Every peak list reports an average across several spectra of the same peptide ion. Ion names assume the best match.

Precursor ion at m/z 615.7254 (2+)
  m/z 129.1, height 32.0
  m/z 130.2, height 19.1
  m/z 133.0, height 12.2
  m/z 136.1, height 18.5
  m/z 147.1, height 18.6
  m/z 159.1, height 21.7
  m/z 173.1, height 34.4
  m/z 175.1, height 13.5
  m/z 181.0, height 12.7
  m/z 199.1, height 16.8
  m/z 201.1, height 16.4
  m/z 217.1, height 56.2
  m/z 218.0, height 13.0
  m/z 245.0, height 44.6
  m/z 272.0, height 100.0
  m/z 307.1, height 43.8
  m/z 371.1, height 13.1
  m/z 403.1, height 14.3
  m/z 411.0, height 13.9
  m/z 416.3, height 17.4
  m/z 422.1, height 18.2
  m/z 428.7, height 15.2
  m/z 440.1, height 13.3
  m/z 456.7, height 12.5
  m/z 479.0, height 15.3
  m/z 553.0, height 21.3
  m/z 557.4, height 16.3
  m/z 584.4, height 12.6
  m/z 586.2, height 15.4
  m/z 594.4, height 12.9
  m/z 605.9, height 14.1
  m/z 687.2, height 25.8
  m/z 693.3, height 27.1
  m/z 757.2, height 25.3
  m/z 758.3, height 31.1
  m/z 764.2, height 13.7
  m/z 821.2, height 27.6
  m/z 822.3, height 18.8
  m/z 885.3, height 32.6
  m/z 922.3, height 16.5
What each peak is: 129.1 = y1-H2O; 147.1 = y1; 217.1 = a2; 245.0 = b2; 307.1 = y2; 403.1 = b4; 422.1 = y3; 757.2 = y6; 885.3 = y8
Best hit: DETGAGM(+15.99)MDC(+57.02)K
Assignment confidence: likely, 75%
Alternative assignments: DETGAGMM(+15.99)DC(+57.02)K [long shot, 20%]

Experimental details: In terms of species, the sample is from Zea mays. The fragments were produced by HCD. Expect fragment mass errors of up to 0.5 m/z.